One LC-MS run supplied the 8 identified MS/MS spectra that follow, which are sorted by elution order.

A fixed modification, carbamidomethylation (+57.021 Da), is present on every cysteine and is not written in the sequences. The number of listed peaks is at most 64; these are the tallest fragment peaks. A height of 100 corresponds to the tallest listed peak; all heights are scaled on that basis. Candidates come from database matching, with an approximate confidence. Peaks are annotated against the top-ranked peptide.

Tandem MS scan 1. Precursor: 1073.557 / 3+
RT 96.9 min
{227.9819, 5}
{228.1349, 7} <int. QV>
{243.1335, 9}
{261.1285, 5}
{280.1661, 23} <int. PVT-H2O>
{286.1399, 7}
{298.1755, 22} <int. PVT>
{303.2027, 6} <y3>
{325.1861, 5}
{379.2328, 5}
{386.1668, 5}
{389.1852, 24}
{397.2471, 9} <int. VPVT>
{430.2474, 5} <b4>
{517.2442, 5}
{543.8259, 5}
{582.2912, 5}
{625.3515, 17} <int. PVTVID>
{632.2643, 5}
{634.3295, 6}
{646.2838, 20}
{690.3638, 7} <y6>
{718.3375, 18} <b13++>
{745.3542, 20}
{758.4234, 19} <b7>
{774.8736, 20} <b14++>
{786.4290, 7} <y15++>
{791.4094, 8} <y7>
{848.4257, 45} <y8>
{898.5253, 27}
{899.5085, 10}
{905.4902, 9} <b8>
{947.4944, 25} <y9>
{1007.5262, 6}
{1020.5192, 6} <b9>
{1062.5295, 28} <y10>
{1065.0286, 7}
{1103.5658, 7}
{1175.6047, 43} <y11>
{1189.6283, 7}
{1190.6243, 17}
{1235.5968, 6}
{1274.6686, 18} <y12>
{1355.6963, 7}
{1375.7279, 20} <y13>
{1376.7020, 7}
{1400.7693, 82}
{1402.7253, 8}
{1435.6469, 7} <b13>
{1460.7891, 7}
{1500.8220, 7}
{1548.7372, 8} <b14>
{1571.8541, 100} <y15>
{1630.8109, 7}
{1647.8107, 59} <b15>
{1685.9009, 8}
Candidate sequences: {"KIGMTQVFN(+0.98)DEGNLVPVTVIDVGTCQVVGK": 0.95}
Molecular formula: C140H232N36O46S2
Share of listed intensity explained: 60%
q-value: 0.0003
Protein: Large ribosomal subunit protein uL3 (rplC, Q1D706)
Protein positions: 8-37
Protein's organism: Myxococcus xanthus
Neutral mass: 3217.649 Da

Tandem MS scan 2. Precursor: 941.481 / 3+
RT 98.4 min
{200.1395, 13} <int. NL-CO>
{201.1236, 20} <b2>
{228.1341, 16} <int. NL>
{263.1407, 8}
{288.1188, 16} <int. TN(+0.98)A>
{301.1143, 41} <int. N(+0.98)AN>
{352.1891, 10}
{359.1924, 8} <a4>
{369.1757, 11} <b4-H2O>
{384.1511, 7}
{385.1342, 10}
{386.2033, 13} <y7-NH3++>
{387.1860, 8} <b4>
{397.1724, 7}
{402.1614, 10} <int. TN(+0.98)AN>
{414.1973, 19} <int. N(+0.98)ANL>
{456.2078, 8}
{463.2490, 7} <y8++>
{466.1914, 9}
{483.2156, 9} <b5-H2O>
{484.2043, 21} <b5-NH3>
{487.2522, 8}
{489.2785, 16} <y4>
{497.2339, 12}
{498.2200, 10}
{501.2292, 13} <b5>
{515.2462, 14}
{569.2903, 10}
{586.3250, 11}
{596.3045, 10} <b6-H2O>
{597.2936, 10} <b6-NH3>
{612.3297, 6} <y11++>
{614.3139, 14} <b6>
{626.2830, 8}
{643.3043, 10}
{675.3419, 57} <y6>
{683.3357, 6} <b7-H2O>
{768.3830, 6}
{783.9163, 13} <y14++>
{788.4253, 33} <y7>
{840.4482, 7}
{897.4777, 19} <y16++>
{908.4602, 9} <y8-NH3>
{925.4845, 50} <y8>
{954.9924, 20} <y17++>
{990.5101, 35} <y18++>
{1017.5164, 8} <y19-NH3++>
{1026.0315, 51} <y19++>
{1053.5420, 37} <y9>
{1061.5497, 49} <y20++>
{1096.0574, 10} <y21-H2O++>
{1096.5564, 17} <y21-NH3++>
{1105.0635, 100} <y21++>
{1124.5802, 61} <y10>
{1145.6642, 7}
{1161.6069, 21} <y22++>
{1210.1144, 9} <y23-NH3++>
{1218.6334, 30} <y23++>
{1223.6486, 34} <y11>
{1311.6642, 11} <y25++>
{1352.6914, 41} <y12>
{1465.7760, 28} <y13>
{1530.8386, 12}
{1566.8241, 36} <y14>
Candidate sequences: {"VTN(+0.98)ANLSAAADNLTLEVAQHLGENTVR": 0.85, "VTNAN(+0.98)LSAAADNLTLEVAQHLGENTVR": 0.10}
Molecular formula: C118H196N36O44
Share of listed intensity explained: 86%
Protein: ATP synthase subunit beta (atpD, Q1CX36)
Protein positions: 37-63
Protein's organism: Myxococcus xanthus
Neutral mass: 2821.421 Da

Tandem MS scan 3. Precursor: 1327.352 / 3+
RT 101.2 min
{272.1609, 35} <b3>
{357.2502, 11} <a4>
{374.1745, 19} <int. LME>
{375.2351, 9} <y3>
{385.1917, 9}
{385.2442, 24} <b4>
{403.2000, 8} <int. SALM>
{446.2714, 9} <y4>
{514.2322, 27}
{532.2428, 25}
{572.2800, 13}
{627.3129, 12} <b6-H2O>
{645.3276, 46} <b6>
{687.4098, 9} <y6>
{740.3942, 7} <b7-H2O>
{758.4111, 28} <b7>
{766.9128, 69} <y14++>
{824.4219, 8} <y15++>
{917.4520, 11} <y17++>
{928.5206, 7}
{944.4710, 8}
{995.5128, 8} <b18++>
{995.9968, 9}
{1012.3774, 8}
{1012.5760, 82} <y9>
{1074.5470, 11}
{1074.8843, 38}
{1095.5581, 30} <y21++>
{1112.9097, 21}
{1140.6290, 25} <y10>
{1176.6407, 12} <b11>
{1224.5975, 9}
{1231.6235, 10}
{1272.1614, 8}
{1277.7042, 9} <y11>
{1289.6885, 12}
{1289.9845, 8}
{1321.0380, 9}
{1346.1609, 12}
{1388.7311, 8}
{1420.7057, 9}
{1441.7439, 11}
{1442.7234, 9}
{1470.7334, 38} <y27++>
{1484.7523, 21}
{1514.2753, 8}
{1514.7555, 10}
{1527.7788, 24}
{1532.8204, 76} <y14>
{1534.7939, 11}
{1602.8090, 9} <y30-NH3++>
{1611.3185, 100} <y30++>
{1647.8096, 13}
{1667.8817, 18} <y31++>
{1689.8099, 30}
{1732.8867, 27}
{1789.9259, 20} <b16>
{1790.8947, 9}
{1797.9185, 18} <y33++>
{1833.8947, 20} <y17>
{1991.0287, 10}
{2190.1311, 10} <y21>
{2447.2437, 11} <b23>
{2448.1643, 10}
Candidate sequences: {"LSALMELPAIHIFTHDSIGVGEDGPTHQPVEQLASLR selected as M+1": 0.90}
Molecular formula: C176H280N48O55S
Share of listed intensity explained: 64%
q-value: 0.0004
Protein: Transketolase (tkt, Q1CVV7)
Protein positions: 462-498
Protein's organism: Myxococcus xanthus
Neutral mass: 3979.034 Da (M+1 peak)

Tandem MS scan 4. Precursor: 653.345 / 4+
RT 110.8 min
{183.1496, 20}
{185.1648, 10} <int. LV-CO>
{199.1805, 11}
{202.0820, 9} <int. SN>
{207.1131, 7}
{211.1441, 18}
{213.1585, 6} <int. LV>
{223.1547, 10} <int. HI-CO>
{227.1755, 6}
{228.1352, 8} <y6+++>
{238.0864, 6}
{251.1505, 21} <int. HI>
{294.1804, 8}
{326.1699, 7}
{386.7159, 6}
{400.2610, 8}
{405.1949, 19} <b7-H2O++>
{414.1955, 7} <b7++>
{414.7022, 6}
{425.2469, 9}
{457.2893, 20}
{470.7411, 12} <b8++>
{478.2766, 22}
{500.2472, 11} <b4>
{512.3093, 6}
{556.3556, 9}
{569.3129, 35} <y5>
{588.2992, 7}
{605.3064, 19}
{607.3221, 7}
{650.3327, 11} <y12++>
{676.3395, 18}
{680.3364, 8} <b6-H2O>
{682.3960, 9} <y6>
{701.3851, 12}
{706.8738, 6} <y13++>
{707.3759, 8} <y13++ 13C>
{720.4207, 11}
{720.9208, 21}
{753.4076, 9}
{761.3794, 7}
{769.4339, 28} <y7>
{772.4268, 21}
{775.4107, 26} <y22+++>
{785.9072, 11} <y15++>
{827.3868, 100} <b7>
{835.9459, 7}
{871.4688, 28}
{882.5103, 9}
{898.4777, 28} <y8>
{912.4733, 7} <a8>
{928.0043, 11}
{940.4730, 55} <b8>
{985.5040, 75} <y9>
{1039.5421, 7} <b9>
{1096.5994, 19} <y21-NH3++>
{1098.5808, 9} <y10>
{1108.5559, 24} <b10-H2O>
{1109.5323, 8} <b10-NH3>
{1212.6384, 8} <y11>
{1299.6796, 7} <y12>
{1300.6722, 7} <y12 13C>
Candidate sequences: {"ERDVPTELVSALSNISESLGSHIR selected as M+1": 0.99}
Molecular formula: C110H185N33O40
Share of listed intensity explained: 63%
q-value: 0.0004
Protein: Membrane protein (MXAN_6594, Q1CY09)
Protein positions: 507-530
Protein's organism: Myxococcus xanthus
Neutral mass: 2609.351 Da (M+1 peak)

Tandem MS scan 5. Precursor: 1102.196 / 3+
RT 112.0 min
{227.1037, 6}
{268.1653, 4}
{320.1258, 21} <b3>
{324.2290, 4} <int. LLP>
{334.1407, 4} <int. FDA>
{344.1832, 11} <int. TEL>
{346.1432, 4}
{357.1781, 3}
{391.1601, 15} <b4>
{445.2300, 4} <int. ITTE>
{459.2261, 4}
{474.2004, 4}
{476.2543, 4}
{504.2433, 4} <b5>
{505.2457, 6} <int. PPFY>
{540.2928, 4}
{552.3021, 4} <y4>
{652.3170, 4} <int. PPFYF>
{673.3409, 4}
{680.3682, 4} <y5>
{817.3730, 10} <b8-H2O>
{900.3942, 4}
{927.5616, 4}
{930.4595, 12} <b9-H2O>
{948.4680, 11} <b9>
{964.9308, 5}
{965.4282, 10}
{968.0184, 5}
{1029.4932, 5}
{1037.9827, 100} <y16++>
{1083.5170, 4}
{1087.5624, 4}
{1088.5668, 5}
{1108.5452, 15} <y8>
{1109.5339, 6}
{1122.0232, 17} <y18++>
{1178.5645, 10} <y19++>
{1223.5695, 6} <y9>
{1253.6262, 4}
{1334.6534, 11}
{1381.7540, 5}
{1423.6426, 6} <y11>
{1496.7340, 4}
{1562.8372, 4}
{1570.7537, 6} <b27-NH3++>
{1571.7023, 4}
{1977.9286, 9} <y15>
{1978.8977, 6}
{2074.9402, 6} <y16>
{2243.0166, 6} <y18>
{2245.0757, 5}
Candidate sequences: {"GFDAITTELLPAPPFYFAEDYHQQYLEK selected as M+1": 0.90}
Molecular formula: C157H219N33O46
Share of listed intensity explained: 69%
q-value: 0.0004
Protein: Peptide methionine sulfoxide reductase MsrA (msrA, Q1CWQ0)
Protein positions: 168-195
Protein's organism: Myxococcus xanthus
Neutral mass: 3303.566 Da (M+1 peak)

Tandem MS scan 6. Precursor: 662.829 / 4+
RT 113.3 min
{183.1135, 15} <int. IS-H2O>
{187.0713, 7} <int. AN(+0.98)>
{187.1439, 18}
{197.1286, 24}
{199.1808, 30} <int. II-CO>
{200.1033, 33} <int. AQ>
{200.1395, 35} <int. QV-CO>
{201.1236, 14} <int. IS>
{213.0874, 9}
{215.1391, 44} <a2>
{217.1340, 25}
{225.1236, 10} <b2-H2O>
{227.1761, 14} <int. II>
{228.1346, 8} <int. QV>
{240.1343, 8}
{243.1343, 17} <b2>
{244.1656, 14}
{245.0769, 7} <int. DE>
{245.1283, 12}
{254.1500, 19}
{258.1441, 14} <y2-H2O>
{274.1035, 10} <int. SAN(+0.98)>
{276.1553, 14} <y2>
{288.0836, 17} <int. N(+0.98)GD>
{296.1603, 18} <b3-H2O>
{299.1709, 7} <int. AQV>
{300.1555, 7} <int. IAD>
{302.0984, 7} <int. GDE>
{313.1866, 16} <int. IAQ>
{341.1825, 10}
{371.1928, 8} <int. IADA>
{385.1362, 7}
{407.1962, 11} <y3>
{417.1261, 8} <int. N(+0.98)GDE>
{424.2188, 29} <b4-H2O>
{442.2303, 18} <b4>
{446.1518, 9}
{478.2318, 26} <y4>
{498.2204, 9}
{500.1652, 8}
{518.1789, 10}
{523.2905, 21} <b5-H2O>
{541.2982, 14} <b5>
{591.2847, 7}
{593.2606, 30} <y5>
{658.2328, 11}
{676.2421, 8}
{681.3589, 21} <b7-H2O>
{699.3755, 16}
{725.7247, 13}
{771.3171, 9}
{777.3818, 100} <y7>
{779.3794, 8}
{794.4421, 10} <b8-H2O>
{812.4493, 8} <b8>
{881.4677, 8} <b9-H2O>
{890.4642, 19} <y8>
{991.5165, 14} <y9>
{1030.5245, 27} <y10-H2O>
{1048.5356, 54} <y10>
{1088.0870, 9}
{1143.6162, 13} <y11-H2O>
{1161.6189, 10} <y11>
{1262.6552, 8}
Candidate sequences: {"EIAQVGTISAN(+0.98)GDETIGTIIADAMEK": 0.90}
Molecular formula: C111H186N28O44S
Share of listed intensity explained: 74%
Protein: Chaperonin GroEL 2 (groEL2, Q1D2S1)
Protein positions: 142-167
Protein's organism: Myxococcus xanthus
Neutral mass: 2647.287 Da

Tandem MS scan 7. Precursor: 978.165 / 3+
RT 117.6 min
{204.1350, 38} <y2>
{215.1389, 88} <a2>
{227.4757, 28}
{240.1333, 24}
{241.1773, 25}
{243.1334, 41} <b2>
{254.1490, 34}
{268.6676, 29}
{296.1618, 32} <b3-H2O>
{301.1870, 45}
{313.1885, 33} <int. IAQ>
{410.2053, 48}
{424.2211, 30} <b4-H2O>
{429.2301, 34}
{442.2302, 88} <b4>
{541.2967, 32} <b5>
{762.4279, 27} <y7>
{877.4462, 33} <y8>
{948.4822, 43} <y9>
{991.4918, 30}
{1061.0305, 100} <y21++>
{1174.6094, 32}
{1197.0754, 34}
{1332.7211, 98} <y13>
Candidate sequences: {"EIAQVGTISAN(+0.98)GDETIGTIIADAMEKVGK": 0.90}
Molecular formula: C124H210N32O47S
Share of listed intensity explained: 65%
Protein: Chaperonin GroEL 2 (groEL2, Q1D2S1)
Protein positions: 142-170
Protein's organism: Myxococcus xanthus
Neutral mass: 2931.473 Da

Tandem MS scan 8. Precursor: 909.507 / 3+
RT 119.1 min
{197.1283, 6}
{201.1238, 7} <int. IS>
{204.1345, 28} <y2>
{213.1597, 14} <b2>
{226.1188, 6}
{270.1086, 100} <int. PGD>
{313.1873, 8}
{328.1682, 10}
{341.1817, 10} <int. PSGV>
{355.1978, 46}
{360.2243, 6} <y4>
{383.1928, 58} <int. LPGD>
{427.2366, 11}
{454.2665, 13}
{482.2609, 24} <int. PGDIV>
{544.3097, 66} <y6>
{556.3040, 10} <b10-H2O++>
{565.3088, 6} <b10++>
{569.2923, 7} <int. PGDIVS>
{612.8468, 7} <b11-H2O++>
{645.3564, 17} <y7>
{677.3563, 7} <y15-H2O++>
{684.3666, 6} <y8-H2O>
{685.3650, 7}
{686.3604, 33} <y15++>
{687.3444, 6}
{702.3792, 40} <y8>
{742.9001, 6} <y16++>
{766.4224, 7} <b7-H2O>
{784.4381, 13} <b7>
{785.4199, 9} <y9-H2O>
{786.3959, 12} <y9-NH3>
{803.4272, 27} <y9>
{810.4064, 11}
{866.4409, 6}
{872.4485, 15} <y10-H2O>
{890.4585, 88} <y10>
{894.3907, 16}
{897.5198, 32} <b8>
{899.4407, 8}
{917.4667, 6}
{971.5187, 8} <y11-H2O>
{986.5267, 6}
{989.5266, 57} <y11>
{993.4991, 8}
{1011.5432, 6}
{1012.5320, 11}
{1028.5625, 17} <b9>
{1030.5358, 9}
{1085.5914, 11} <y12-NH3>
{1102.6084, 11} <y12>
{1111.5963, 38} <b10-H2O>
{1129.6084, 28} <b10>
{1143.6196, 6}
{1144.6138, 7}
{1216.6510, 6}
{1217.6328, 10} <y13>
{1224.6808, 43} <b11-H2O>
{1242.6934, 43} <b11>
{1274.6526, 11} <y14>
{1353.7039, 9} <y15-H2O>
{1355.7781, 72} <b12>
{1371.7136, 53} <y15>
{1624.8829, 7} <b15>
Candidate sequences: {"LVSFISHIMTLLPGDIVSTGTPSGVGK": 0.90}
Molecular formula: C123H204N30O37S
Share of listed intensity explained: 83%
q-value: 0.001
Protein: Fumarylacetoacetate hydrolase family protein (MXAN_5926, Q1CZW0)
Protein positions: 205-231
Protein's organism: Myxococcus xanthus
Neutral mass: 2725.499 Da

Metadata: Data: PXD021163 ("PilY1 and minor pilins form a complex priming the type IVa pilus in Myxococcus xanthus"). Sample source (organism): Myxococcus xanthus DK 1622. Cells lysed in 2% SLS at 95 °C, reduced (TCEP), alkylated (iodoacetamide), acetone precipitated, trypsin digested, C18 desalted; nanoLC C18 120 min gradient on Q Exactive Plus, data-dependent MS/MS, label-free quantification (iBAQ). Experimental condition: strain: DK1622 derivative. Proteolysis: trypsin.